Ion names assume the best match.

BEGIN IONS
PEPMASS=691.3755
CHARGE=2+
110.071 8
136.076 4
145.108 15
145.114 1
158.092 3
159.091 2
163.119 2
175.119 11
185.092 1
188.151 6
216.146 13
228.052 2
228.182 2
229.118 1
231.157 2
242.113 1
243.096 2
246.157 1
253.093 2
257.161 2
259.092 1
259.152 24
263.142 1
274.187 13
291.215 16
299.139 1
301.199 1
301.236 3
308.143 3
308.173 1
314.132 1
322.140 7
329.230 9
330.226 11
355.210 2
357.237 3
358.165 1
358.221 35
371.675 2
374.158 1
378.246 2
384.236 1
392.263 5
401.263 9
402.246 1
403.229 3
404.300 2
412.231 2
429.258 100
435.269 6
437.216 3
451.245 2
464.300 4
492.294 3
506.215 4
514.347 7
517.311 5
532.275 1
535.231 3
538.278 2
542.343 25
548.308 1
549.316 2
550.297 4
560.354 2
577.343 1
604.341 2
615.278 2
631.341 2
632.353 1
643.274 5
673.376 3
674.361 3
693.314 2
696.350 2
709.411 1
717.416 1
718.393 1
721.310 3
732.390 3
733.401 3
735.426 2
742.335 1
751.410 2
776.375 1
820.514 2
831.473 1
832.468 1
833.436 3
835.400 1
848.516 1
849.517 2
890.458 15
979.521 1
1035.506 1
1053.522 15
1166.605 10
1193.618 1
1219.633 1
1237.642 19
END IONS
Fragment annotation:
136.076  imm. Y
145.108  cleaved tag
158.092  y1-NH3
175.119  y1
188.151  a1
216.146  b1
257.161  y2-NH3
274.187  y2
301.236  a2
322.140  internal-YGT
329.230  b2
403.229  y3
437.216  y8-NH3^2
464.300  a3
492.294  b3
532.275  y4
549.316  b4
631.341  y5
632.353  b5-H2O
732.390  y6
733.401  b6-H2O
751.410  b6
832.468  b7-H2O
833.436  y7
890.458  y8
979.521  b8
1035.506  y9-H2O
1053.522  y9
1166.605  y10
Ranking: {"[+144.1021]-ALYGTTVEEVR": 0.99}
Chemical formula: C58[13C]3H100N15[15N]O20
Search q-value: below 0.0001
From protein: Membrane metallo-endopeptidase-like 1 (Mmel1, Q9JLI3)
Organism: Mus musculus

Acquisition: Source species: Mus musculus. Sample conditions: material: sperm; itraq mix: Cmtm4 knockout and wild type. Proteins were proteolysed with trypsin. Which instrument? Q Exactive.